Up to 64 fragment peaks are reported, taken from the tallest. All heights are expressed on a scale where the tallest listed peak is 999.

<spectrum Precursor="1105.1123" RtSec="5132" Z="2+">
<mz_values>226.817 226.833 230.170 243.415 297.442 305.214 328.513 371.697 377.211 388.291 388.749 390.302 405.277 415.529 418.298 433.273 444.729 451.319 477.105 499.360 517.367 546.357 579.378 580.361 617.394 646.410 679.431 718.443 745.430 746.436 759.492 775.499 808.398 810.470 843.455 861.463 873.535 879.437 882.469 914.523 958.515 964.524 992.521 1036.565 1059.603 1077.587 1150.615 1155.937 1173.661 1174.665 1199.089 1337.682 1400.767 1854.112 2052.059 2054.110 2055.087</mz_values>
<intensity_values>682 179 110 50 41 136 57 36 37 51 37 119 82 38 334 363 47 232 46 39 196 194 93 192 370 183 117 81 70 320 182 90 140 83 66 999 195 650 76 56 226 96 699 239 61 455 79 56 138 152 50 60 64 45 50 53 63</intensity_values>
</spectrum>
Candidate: (tmtpro)-IVELNWNPEMVEK(tmtpro)
Confidence in the match: 99%
Molecular formula: C88[13C]14H163N19[15N]4O28S
Calculated mass: 2208.2110 Da
Precursor mass error: -0.4 ppm
Intensity explained: 27%
Bonds covered: 11 of 12
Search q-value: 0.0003
Protein: Glutamine--fructose-6-phosphate aminotransferase [isomerizing] (glmS, Q6MHW0)
Organism: Bdellovibrio bacteriovorus
Measured neutral mass: 2208.210 Da
Residues whose order the peaks leave open: P8-E9
Fragment matches:
intact tag	305.214
a1	390.302
b1	418.298
y1	451.319
b2-H2O	499.360
b2	517.367
y2	580.361
b3	646.410
y3	679.431
b4	759.492
y4	810.470
b5	873.535
y6	1036.565
y7	1150.615
b7	1173.661
b7 M+1	1174.665

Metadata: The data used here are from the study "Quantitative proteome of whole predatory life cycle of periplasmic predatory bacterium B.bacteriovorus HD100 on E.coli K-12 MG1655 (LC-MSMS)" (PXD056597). Species: Bdellovibrio bacteriovorus HD100. Enzyme: trypsin. Recorded on Orbitrap Fusion Lumos.